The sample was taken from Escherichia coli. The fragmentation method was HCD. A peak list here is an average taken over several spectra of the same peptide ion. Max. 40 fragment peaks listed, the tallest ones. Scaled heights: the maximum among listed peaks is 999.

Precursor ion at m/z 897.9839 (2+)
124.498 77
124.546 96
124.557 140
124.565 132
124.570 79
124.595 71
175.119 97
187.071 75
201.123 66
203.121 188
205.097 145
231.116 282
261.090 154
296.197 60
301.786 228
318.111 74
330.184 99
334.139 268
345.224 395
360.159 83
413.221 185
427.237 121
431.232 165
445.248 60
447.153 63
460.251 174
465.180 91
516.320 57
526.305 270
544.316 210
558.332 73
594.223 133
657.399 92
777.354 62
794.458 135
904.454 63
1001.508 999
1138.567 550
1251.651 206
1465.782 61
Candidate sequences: {"MVVTLIHPI(me)AMDDGLR": 0.99}
Formula: C79H135N21O22S2; Theoretical neutral mass: 1793.9532 Da; Explained intensity: 70%; Backbone bonds with an ion: 11 of 15
Annotation:
175.119 y1
201.123 int VT
203.121 a2
231.116 b2
296.197 int PI(me)A
318.111 int AMD
330.184 b3
345.224 y3
413.221 b4-18
427.237 int PI(me)AM
431.232 b4
460.251 y4
516.320 a5
526.305 b5-18
544.316 b5
657.399 b6
777.354 y7
794.458 b7
904.454 y8
1001.508 y9
1138.567 y10
1251.651 y11
1465.782 y13